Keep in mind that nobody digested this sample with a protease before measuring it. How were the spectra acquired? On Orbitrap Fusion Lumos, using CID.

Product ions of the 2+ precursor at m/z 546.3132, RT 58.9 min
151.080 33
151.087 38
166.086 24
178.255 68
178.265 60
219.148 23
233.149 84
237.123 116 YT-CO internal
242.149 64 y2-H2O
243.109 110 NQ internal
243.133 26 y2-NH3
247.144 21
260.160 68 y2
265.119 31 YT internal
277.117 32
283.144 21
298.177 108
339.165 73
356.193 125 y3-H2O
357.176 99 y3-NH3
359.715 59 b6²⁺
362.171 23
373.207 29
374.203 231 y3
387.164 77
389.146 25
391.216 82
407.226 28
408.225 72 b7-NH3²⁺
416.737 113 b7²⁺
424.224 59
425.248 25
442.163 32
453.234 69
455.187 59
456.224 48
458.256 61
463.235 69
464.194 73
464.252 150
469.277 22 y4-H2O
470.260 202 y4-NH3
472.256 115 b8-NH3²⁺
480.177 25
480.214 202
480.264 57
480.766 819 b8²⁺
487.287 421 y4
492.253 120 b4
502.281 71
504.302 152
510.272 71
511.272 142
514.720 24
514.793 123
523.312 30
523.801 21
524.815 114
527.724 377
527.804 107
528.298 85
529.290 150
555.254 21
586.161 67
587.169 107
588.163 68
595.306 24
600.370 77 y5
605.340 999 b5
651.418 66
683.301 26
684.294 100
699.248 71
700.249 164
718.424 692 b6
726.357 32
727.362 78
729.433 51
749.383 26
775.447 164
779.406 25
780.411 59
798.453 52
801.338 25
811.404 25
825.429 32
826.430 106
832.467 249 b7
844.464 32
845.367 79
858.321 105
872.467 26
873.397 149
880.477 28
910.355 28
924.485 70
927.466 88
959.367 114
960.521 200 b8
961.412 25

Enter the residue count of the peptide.
Residues: 9.

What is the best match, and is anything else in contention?
1. RYTAILNQI (confident, 99%)

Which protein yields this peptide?
Collagen alpha-1(XIV) chain (COL14A1, Q05707), residues 1634 to 1642.

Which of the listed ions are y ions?
y2, y3, y4 and y5.

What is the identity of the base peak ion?
m/z 605.340 is identified as b5, representing the first 5 residues (RYTAI), charge 1+.

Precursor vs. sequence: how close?
Error in ppm: -1.5 (calculated m/z 546.3140).